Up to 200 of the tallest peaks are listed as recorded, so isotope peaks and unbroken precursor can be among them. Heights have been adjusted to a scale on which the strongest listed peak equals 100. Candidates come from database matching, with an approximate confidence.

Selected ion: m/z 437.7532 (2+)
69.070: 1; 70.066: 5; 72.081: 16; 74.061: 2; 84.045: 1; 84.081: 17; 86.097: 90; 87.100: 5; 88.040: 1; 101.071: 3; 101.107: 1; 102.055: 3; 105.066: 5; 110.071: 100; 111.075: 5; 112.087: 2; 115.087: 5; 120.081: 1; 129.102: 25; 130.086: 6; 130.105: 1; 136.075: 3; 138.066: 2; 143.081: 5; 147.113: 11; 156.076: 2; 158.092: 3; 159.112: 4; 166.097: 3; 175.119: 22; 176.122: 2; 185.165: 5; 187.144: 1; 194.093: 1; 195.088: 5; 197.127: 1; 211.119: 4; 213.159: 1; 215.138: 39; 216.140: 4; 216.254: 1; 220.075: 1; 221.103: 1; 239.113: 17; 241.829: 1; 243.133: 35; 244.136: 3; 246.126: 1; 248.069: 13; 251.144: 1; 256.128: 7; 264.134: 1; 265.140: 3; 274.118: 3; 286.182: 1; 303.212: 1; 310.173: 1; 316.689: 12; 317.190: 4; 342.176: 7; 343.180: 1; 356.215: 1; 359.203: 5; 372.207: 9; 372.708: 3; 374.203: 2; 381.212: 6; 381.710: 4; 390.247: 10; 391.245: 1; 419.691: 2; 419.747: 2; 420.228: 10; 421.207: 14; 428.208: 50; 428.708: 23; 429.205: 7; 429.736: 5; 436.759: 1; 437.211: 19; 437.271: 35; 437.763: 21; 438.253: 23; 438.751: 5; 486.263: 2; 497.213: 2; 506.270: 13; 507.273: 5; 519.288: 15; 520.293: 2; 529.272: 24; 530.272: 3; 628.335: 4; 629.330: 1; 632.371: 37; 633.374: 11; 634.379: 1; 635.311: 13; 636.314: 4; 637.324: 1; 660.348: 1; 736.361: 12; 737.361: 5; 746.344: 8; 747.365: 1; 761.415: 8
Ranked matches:
1) IELESKR (prob. 98%)
PTMs: none | Monoisotopic mass: 873.4920 Da | Mass error: -0.2 ppm | Matched intensity: 37% | Bond coverage: 6 of 6 | From protein: Apolipophorins (100120378, A0A7M7G5E8) | Neutral mass: 873.492 Da
Interpreted peaks: 84.045 (immonium E-H2O), 84.081 (immonium K-NH3), 86.097 (immonium L/I), 87.100 (immonium L/I+i), 101.107 (immonium K), 102.055 (immonium E), 112.087 (immonium R-NH3), 158.092 (y1-NH3), 175.119 (y1), 176.122 (y1+i), 215.138 (a2), 216.140 (a2+i), 243.133 (b2), 244.136 (b2+i), 251.144 (y4-H2O²⁺), 303.212 (y2), 316.689 (y5²⁺), 317.190 (y5²⁺+i), 356.215 (b3), 372.207 (y6-H2O²⁺), 372.708 (y6-H2O²⁺+i), 381.212 (y6²⁺), 381.710 (y6²⁺+i), 390.247 (y3), 519.288 (y4), 520.293 (y4+i), 632.371 (y5), 633.374 (y5+i), 634.379 (y5+2i), 761.415 (y6)
Further peaks fit a co-eluting peptide: HTEFPSR, 2+, precursor 437.21. Ions: 239.113 (b2), 359.203 (y3), 506.270 (y4), 635.311 (y5), 736.361 (y6)

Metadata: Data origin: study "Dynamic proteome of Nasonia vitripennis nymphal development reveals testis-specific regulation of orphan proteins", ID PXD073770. The biological source of the sample is Nasonia vitripennis. Cleaved with trypsin. Measured on Q Exactive HF.